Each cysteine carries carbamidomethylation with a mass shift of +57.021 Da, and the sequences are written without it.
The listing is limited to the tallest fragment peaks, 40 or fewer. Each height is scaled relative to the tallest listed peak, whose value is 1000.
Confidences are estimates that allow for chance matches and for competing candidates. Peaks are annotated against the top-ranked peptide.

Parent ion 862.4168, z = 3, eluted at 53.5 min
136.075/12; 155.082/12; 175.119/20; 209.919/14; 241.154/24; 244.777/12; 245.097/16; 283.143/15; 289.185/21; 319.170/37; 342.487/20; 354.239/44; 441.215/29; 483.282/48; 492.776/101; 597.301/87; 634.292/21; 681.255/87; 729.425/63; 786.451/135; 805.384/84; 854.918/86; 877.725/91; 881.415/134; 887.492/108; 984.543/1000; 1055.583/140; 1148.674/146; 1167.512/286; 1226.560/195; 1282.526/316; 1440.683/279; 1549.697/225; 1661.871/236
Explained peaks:
y3 +AAK: 289.19
y8: 729.43
y9 +G: 786.45
y10 +T: 887.49
y11 +P: 984.54
y11²⁺: 492.78
y12 +A: 1055.58
internal PM(+15.99)SYAD: 681.26
Imm-Y: 136.08
Candidate sequences:
  IAFSGTPM(+15.99)SYADCIAPTGGANVVAAK (60%)
Precursor neutral mass: 2584.229 Da

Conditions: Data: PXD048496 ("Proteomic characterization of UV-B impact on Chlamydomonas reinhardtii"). Sample: Chlamydomonas reinhardtii. The sample: material: cells, membrane-enriched pellet; treatment: UV-B; time: 16 h; medium: High Salt Medium. Protease for the digest: trypsin. Instrument | Q Exactive HF.